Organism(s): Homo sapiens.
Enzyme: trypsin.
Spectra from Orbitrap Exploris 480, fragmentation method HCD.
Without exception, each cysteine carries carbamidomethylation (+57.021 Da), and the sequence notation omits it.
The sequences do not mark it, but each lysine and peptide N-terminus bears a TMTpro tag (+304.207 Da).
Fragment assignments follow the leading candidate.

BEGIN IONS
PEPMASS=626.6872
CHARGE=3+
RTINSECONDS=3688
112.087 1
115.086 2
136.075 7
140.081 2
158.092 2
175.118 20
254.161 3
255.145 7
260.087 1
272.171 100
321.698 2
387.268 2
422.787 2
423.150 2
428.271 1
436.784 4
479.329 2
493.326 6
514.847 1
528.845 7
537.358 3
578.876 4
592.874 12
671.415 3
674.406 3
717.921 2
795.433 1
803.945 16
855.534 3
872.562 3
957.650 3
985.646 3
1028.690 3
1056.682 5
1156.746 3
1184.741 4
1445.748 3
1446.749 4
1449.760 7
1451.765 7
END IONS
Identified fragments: 175.118: y(1), 272.171: y(2), 872.562: b(5), 436.784: b(5)^2, 985.646: b(6), 493.326: b(6)^2, 1056.682: b(7), 528.845: b(7)^2, 1184.741: b(8), 592.874: b(8)^2, 674.406: b(9)^2, 717.921: b(10)^2, 803.945: b(12)^2, 158.092: y(1)-NH3, 254.161: y(2)-H2O, 255.145: y(2)-NH3, 671.415: b(3)-NH3, 855.534: b(5)-NH3, 428.271: b(5)-NH3^2, 795.433: b(12)-NH3^2, 957.650: a(6), 1028.690: a(7), 1156.746: a(8), 260.087: int. SGD, 423.150: int. YSGD, 112.087: immonium R-NH3, 136.075: immonium Y
Suggested sequence: RVQIALAQYSGDPR
ID confidence: 99%
Monoisotopic mass: 1877.0444 Da | Matched intensity: 84% | Cleavages seen: 8 of 13 | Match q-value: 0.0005 | Protein: Collagen alpha-1(XII) chain (COL12A1, Q99715) | Location: 1235-1248 | Taxon: Homo sapiens | Residues whose order the peaks leave open: R1-A5, G11-D12